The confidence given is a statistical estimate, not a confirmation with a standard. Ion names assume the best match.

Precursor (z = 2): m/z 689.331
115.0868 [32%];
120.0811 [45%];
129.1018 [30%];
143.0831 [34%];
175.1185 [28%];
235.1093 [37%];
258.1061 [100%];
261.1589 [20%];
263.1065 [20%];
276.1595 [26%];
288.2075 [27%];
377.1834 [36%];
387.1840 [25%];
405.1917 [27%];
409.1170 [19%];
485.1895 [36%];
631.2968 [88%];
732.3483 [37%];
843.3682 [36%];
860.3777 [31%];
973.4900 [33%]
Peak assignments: 115.0868 a2, 120.0811 Imm-F, 129.1018 y1-H2O, 143.0831 b2, 235.1093 DF-CO internal, 258.1061 b3, 261.1589 FL internal, 263.1065 DF internal, 276.1595 y2, 387.1840 y3-H2O, 405.1917 y3, 485.1895 PEEE internal, 631.2968 y5, 732.3483 y6, 843.3682 y7-NH3, 973.4900 y8
Proposed peptide: AADFLQTPEEEK
Match confidence: 99%
Chemical formula: C60H92N14O23 | Protein's organism: Streptococcus pneumoniae | Order not shown by the fragments: L5-Q6, P8-E9, E11-K12

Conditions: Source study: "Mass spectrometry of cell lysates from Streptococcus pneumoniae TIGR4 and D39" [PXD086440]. The study's record names Streptococcus pneumoniae TIGR4 and Streptococcus pneumoniae D39. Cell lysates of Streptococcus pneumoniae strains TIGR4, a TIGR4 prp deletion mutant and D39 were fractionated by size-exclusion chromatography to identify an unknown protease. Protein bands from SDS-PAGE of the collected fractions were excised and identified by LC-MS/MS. Digestion was done with trypsin. The fragmentation method was HCD, and the measurements were made on Q Exactive HF.